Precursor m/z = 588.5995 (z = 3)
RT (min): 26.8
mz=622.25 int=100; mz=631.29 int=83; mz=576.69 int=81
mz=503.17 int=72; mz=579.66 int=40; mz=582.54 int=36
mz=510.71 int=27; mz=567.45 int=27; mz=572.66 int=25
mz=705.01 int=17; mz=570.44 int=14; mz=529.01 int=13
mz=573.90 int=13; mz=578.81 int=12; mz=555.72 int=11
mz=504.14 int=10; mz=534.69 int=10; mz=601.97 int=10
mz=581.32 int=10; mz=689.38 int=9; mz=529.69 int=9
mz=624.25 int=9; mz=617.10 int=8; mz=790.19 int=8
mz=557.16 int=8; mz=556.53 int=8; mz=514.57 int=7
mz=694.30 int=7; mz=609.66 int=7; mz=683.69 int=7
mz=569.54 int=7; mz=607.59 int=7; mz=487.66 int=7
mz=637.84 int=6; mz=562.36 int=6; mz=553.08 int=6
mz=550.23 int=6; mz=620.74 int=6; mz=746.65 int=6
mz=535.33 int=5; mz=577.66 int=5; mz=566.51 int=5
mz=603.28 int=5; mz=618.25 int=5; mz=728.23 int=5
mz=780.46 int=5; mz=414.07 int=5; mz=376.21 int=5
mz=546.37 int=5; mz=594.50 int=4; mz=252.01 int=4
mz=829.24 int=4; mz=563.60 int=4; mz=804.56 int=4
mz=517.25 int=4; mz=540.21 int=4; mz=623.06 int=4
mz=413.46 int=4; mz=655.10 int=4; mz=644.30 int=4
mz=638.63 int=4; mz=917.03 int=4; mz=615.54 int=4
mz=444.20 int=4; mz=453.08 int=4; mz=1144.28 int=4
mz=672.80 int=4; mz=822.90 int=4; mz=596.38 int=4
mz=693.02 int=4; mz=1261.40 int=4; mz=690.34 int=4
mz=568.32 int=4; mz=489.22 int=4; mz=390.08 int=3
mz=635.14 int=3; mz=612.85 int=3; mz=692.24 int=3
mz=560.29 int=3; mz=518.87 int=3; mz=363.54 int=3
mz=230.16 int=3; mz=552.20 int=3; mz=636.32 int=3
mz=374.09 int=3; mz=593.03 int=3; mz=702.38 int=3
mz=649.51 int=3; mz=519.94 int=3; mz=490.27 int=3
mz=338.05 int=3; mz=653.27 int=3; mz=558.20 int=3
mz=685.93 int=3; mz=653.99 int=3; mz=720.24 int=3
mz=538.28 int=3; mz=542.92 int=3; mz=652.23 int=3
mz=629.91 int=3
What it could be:
1) HIYNM(ox)DPSTSVPC(cam)AR (prob. 80%)
2) HIYNMDP(ox)STSVPC(cam)AR (prob. 15%)
Protein: Laminin subunit alpha-4 (LAMA4, Q16363); Residues: 1023-1037; Species: Homo sapiens
Ions assigned for the leading candidate:
m/z 622.25: b11-18^2
m/z 631.29: b11^2
m/z 503.17: y4
m/z 582.54: precursor-18^3
m/z 572.66: b10-18^2
m/z 529.01: b9-18^2
m/z 504.14: y4 iso1
m/z 601.97: y5
m/z 689.38: y6
m/z 790.19: b6 or y7
m/z 414.07: b3
m/z 1261.40: b11
m/z 690.34: y6 iso1

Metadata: Species of origin: Homo sapiens. Digested with trypsin. Fragmentation by CID; spectra measured on Orbitrap Fusion. Fragment masses are of low resolution, good to about 0.5 m/z.